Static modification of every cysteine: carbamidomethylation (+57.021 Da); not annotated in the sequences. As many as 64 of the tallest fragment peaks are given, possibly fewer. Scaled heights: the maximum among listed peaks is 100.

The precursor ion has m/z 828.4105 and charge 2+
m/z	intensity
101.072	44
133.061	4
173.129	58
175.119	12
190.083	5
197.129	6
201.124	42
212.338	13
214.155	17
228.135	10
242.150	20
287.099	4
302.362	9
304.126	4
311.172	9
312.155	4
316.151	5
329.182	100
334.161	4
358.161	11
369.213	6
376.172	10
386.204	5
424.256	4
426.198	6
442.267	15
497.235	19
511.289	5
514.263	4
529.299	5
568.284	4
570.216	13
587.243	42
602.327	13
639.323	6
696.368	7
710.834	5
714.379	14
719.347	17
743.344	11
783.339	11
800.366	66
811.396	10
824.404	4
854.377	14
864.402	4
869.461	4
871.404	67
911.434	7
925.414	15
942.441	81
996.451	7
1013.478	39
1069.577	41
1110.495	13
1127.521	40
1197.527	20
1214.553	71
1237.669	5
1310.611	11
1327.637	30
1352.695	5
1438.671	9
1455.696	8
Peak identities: 101.07 [immonium Q], 133.06 [y1], 173.13 [a2], 190.08 [y2], 201.12 [b2], 214.16 [QL-CO internal], 228.14 [VQ internal], 242.15 [QL internal], 287.10 [y3-NH3], 304.13 [y3], 311.17 [b3-H2O], 312.16 [b3-NH3], 329.18 [b3], 386.20 [LSNA internal], 424.26 [b4-H2O], 442.27 [b4], 511.29 [b5-H2O], 529.30 [b5], 570.22 [y6-NH3], 587.24 [y6], 696.37 [b7-H2O], 714.38 [b7], 719.35 [y15-H2O 2+], 743.34 [y7], 783.34 [y8-NH3], 800.37 [y8], 854.38 [y9-NH3], 871.40 [y9], 925.41 [y10-NH3], 942.44 [y10], 996.45 [y11-NH3], 1013.48 [y11], 1069.58 [b11], 1110.50 [y12-NH3], 1127.52 [y12], 1197.53 [y13-NH3], 1214.55 [y13], 1237.67 [b13], 1310.61 [y14-NH3], 1327.64 [y14], 1352.70 [b14], 1438.67 [y15-NH3], 1455.70 [y15]
Suggested sequence: TVQLSNAAAGRPADNGN [near certain]
Elemental formula: C66H110N24O26
Matched intensity: 86%
Termini: one end was not made by the enzyme
Residues whose order the peaks leave open: T1-V2, P12-A13

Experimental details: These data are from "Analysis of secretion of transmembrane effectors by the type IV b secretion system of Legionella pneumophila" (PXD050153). The sample analysed here came from Legionella pneumophila. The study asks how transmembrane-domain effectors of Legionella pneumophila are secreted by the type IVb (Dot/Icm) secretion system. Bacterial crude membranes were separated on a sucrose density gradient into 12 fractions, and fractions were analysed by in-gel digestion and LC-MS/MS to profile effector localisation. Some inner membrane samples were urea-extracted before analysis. Digestion of the proteins employed trypsin. Mass spectrometer: Q Exactive. Fragmentation method: HCD.